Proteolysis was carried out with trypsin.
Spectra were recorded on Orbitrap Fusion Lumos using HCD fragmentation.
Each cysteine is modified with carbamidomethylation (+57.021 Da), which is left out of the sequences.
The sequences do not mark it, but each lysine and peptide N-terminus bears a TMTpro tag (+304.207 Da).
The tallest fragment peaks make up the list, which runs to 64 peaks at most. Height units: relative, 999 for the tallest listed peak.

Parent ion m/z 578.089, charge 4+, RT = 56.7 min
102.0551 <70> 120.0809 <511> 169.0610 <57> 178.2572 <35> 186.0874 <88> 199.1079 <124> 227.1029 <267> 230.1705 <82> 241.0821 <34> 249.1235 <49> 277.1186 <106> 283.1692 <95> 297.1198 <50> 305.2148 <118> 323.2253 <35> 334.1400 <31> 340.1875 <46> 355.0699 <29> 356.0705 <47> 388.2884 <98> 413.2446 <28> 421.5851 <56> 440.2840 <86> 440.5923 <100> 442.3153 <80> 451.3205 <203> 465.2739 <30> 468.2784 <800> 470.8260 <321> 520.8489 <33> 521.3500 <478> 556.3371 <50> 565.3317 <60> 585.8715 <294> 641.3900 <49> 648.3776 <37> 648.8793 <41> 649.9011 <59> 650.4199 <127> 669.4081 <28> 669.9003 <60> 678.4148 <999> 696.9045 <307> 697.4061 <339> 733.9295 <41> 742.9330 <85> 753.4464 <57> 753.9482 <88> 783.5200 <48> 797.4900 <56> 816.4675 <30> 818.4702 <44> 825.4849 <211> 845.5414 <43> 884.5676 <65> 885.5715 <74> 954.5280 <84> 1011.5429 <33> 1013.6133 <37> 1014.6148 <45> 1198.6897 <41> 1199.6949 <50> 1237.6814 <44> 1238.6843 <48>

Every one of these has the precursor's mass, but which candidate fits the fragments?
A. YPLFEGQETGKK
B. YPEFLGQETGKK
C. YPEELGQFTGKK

Answer: A
Ion matches (b and y): 14 for A, 11 for B and 6 for C.

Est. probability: 99%
Ion assignments:
  678.4148 b3
  468.2784 b1
  120.0809 imm(F)
  521.3500 y4 2+
  470.8260 y3 2+
  585.8715 y5 2+
  825.4849 b4
  451.3205 y1
  650.4199 a3
  305.2148 cleaved tag
  277.1186 int. FE
  186.0874 int. GQ
  440.2840 a1
  742.9330 y8 2+
  954.5280 b5
  442.3153 y2 2+
  102.0551 imm(E)
  565.3317 b2
  669.9003 y7-NH3 2+
  649.9011 y6 2+
  797.4900 a4
  641.3900 y6-NH3 2+
  249.1235 int. FE-CO
  733.9295 y8-H2O 2+
  1011.5429 b6
  334.1400 int. FEG
  816.4675 y9 2+
  669.4081 y7-H2O 2+